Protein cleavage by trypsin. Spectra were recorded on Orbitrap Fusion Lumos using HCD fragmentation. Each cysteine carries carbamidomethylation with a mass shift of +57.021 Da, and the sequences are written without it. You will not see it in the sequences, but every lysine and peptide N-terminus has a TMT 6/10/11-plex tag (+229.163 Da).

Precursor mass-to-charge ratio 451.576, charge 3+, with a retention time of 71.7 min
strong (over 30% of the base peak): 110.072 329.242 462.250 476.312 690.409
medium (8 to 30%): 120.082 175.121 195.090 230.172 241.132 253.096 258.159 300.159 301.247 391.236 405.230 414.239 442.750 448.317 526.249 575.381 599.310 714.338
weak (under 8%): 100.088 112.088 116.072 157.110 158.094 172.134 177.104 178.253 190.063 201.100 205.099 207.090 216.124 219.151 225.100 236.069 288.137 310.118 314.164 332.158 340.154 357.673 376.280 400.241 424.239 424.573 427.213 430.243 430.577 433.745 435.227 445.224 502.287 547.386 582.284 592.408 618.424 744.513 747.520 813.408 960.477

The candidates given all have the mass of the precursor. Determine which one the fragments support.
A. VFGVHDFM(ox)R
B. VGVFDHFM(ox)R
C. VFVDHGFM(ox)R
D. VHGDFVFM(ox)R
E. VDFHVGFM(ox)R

Option C: VFVDHGFM(ox)R. Matched b and y fragment ions: 4 for A, 3 for B, 9 for C, 3 for D and 5 for E.

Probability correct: 0.99
Explained peaks:
175.12  y1
526.25  y4
332.16  y5++
329.24  b1
476.31  b2
575.38  b3
690.41  b4
414.24  b5++
442.75  b6++
157.11  y1-H2O
158.09  y1-NH3
258.16  y2-CH4SO
462.25  y4-CH4SO
599.31  y5-CH4SO
300.16  y5-CH4SO++
714.34  y6-CH4SO
813.41  y7-CH4SO
960.48  y8-CH4SO
405.23  b5-H2O++
433.75  b6-H2O++
301.25  a1
448.32  a2
547.39  a3
430.24  precursor-CH4SO+++
177.10  internal-GF-CO
195.09  internal-HG
205.10  internal-GF
225.10  internal-DH-CO
253.10  internal-DH
310.12  internal-DHG
110.07  immonium H
112.09  immonium R-NH3
120.08  immonium F
230.17  whole tag
430.58  precursor-CH4SO+++ iso1